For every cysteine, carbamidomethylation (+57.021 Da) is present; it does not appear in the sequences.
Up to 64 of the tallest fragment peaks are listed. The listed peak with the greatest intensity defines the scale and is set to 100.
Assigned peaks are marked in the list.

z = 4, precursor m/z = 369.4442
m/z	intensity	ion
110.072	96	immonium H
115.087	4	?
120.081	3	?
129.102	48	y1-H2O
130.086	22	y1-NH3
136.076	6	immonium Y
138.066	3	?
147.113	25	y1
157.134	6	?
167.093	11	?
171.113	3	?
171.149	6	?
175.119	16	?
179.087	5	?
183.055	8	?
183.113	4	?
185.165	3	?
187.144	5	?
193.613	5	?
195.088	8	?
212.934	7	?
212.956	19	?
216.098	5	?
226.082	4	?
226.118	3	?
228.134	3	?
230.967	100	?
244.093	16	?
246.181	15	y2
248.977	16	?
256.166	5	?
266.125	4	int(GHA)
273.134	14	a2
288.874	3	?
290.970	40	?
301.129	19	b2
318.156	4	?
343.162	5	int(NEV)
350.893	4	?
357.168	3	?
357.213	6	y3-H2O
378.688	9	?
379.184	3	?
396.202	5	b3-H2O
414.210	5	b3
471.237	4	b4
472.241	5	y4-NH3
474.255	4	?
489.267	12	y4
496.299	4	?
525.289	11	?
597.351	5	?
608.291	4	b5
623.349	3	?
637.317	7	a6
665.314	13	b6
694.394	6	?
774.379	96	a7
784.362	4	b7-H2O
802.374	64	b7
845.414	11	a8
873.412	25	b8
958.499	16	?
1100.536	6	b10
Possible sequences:
1. HYIGHGHAINEVK (prob. 99%)
PTMs: none
Molecular formula: C66H99N21O18
Calculated monoisotopic mass: 1473.7477 Da
Precursor error: -0.0 ppm
Measured neutral mass: 1473.748 Da
Order taken from the database: H1-Y2

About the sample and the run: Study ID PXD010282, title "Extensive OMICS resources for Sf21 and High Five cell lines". Organisms in this study: Spodoptera frugiperda and Trichoplusia ni. Recorded for this sample: strain: Sf21; material: cells; extract: tryptic peptides, high pH reversed-phase prefractionated; method: MaxQuant Andromeda peak list, HCD FTMS. The peptides result from digestion with trypsin. Charge deconvolution was applied to those fragments whose charge was readable.